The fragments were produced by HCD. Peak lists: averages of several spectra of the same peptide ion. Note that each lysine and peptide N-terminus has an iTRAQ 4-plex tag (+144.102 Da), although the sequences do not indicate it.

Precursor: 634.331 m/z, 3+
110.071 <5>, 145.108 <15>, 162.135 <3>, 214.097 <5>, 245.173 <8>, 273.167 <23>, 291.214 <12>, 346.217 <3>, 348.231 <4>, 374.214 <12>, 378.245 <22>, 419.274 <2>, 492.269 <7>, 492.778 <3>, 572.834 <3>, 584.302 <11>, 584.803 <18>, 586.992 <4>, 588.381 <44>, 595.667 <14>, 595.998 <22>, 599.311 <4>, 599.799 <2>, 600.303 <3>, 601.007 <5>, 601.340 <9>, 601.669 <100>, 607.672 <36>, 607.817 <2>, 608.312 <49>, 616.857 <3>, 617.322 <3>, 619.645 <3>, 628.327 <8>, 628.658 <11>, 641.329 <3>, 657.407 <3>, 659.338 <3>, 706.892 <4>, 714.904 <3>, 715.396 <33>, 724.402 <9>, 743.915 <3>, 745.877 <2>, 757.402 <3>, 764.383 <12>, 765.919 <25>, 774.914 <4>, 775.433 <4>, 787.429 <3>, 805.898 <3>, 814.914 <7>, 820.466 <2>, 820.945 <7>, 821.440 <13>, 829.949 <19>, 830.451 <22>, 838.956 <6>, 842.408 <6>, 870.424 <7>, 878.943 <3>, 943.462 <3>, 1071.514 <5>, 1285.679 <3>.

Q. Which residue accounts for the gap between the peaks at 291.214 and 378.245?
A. Peak-to-peak difference 87.031; matches serine (S), residue mass 87.032.

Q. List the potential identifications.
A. QTPTSPARYS(+79.97)PISK, 99%

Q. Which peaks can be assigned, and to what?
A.
291.214  y1
378.245  y2
588.381  y4
764.383  y12²⁺
814.914  y13²⁺
273.167  b1
374.214  b2
492.269  b8²⁺
657.407  y5-H3PO4
820.466  y6-H3PO4
572.834  y9-H3PO4²⁺
715.396  y12-H3PO4²⁺
765.919  y13-H3PO4²⁺
641.329  b5-H2O
608.312  b10-H3PO4²⁺
245.173  a1
346.217  a2
601.669  parent-H3PO4³⁺
628.327  parent-H2O³⁺
628.658  parent-NH3³⁺
145.108  intact tag
492.778  b8²⁺ M+1